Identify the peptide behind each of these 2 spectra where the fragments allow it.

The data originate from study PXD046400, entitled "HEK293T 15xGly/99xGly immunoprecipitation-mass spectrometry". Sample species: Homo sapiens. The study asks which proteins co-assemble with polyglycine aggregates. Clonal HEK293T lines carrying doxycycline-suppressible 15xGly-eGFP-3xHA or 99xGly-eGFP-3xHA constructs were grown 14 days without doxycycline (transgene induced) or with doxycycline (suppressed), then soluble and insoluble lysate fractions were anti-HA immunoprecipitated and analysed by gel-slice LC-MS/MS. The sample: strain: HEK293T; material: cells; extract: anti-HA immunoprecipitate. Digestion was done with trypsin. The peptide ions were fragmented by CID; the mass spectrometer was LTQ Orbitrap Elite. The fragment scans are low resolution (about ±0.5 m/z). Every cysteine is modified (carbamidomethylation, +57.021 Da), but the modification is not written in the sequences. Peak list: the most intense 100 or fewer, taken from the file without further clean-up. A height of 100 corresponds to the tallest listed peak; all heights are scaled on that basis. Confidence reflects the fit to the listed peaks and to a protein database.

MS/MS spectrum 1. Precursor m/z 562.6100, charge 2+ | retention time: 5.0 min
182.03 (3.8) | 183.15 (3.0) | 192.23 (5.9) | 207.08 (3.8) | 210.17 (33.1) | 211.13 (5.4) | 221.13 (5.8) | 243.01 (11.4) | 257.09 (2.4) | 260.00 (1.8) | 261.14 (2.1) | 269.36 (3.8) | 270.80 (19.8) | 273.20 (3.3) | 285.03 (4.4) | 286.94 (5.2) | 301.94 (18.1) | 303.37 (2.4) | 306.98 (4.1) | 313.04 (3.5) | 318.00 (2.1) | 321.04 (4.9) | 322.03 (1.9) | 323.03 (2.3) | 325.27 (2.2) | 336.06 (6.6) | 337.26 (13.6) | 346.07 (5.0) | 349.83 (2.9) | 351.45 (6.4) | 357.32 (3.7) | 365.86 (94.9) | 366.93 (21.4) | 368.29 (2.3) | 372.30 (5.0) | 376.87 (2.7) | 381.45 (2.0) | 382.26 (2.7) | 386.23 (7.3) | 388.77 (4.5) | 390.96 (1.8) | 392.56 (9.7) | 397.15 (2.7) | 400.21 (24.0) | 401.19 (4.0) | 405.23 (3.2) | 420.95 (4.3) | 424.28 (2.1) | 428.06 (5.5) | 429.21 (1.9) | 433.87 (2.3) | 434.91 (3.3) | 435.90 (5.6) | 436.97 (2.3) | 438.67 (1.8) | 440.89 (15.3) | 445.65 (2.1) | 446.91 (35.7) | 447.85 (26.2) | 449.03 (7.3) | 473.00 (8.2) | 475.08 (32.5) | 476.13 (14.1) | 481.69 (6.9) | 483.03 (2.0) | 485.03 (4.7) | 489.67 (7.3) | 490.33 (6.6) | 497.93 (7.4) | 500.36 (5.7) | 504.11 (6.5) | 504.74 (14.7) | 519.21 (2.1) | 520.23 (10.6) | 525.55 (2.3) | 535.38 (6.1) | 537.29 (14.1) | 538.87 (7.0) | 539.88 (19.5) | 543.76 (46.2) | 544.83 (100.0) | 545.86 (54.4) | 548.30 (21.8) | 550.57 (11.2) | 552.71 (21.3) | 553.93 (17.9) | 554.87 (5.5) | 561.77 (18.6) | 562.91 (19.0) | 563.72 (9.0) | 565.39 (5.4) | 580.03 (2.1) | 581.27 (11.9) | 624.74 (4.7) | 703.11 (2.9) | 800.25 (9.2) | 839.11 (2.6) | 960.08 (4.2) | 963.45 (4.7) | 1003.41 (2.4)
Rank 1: unknown

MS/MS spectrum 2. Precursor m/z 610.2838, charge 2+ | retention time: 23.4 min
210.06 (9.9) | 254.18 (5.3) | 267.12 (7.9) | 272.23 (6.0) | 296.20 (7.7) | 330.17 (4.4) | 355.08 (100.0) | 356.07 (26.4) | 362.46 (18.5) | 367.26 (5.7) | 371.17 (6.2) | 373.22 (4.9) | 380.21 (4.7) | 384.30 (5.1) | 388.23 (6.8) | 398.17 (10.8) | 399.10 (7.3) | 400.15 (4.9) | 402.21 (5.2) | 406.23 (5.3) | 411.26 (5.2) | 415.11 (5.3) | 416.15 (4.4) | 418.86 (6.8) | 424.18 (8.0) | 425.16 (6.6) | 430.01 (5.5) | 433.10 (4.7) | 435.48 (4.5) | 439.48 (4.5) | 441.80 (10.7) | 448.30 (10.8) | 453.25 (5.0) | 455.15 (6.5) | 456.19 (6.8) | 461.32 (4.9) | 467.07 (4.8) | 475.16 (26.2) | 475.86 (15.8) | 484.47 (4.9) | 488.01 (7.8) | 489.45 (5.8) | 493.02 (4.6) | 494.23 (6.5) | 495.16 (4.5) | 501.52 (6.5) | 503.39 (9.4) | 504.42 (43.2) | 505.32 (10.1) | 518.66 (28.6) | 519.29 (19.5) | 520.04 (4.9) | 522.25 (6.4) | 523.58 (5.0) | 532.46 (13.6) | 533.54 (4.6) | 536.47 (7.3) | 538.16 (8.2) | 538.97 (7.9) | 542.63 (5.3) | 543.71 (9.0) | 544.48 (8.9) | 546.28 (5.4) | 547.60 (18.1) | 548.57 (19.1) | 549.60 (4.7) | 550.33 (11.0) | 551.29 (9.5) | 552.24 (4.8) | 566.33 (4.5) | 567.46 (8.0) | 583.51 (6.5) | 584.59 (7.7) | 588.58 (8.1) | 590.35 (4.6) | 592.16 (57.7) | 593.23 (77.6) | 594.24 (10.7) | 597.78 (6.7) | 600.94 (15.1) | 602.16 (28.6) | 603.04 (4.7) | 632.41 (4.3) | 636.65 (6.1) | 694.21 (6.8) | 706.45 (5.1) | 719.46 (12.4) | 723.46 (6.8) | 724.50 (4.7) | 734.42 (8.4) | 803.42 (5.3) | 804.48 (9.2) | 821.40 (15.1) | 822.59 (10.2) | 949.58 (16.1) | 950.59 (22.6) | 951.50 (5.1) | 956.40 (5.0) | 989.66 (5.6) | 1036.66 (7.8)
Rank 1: not identified